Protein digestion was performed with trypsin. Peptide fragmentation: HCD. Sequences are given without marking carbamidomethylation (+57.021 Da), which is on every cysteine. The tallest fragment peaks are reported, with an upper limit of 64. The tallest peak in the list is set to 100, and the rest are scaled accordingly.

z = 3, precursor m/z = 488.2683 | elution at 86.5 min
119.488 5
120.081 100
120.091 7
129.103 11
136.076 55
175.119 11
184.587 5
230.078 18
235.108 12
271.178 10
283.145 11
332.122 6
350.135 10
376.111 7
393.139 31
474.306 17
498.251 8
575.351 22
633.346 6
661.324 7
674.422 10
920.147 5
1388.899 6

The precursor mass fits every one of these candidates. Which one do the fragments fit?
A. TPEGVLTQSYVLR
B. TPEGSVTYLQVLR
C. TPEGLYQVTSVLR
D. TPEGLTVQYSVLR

Choice C, TPEGLYQVTSVLR.

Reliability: 0.99
Ions assigned: 136.08 Imm-Y | 175.12 y1+ | 271.18 y2-NH3+ | 474.31 y4+ | 498.25 b5+ | 575.35 y5+ | 661.32 b6+ | 674.42 y6+